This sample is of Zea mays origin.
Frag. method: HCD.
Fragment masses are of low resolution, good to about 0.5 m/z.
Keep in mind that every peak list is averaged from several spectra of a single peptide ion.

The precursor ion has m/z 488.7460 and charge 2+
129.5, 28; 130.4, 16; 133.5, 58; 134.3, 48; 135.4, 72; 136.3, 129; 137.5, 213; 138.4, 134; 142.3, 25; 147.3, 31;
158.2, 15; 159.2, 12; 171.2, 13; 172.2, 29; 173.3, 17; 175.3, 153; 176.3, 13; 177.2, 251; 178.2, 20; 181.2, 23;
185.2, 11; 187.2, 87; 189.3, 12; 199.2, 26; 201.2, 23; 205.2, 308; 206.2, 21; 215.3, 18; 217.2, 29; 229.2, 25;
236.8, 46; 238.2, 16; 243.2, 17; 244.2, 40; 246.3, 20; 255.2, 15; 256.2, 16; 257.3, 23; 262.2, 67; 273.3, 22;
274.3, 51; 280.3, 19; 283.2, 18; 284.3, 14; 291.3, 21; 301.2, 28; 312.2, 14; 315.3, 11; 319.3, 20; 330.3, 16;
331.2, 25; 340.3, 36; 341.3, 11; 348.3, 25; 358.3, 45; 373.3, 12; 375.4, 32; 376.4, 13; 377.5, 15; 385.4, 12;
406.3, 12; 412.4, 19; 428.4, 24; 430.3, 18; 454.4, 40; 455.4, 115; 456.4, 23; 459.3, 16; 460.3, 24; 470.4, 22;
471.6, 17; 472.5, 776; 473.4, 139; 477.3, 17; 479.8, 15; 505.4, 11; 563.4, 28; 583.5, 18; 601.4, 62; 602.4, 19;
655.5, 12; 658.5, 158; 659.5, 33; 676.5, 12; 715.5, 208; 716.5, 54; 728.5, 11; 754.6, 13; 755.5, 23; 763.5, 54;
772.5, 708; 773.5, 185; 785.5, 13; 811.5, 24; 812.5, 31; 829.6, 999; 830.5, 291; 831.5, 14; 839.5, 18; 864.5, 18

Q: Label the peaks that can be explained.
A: y(1) = 175.3; y(2) = 274.3; y(3) = 375.4; y(4) = 472.5; y(5) = 601.4; y(6) = 658.5; y(7) = 715.5; y(8) = 772.5; y(9) = 829.6; b(2) = 205.2; b(3) = 262.2; b(4) = 319.3; y(2)-NH3 = 257.3; y(4)-H2O = 454.4; y(4)-NH3 = 455.4; y(8)-NH3 = 755.5; y(9)-H2O = 811.5; y(9)-NH3 = 812.5; b(2)-H2O = 187.2; b(3)-H2O = 244.2; b(4)-H2O = 301.2; a(2) = 177.2; a(4) = 291.3; a(5) = 348.3; y(4)-NH3 isotope = 456.4; y(4) isotope = 473.4; y(6) isotope = 659.5; y(7) isotope = 716.5; y(8) isotope = 773.5; y(9) isotope = 830.5

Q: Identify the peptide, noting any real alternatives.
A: FGGGGEPTVR 0.99

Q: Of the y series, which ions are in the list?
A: y1, y2, y3, y4, y5, y6, y7, y8 and y9.

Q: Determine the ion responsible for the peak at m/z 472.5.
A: The signal at m/z 472.5 is annotated y(4): the last 4 residues (PTVR), charge 1+.